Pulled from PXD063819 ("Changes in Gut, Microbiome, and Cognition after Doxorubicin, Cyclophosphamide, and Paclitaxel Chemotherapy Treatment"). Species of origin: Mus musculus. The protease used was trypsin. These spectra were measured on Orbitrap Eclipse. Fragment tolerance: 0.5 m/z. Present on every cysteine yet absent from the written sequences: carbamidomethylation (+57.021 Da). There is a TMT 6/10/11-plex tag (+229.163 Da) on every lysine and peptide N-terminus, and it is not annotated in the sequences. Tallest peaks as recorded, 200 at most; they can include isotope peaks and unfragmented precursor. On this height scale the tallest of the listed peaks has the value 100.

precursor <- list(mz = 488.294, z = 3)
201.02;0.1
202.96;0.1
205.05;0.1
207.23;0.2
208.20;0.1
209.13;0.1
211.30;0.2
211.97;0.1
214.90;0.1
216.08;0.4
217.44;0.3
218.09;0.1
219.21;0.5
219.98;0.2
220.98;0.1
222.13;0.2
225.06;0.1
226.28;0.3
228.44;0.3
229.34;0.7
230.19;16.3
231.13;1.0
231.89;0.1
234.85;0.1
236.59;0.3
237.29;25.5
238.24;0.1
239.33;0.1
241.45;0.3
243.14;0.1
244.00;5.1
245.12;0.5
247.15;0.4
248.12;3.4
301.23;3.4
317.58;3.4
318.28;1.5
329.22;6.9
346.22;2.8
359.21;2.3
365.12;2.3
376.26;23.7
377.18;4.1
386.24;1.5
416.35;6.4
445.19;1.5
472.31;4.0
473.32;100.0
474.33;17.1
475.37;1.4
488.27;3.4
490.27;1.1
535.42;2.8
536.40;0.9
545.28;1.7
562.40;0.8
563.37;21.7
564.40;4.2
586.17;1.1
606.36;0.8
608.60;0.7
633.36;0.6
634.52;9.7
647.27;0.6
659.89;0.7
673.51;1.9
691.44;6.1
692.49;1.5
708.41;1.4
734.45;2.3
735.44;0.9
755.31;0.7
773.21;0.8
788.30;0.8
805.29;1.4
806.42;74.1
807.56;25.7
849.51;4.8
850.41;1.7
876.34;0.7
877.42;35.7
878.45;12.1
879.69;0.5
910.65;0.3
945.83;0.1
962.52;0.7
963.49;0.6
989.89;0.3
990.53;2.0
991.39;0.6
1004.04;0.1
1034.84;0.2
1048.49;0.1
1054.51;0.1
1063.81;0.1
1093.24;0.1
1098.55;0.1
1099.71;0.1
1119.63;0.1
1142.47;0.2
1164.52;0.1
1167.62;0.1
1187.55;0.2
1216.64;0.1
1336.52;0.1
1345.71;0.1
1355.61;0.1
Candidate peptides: {"VSFAGDAIPK": "99%"}
Modifications: only the fixed ones
Elemental formula: C62[13C]8H113N13[15N]2O18
Explained intensity: 83%
Bonds covered: 9 of 9
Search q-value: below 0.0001
Observed mass: 1461.860 Da
Order taken from the database: none
Matched peaks: y2+ at 473.32, b6+ at 806.42, b7+ at 877.42, b6+ iso1 at 807.56, y2++ at 237.29, y1+ at 376.26, b3+ at 563.37, y2+ iso1 at 474.33, b7+ iso1 at 878.45, b4+ at 634.52, b1+ at 329.22, b2+ at 416.35, b5+ at 691.44, a7+ at 849.51, b3+ iso1 at 564.40, y1+ iso1 at 377.18, a1+ at 301.23, b5++ at 346.22, y1-NH3+ at 359.21, b5+ iso1 at 692.49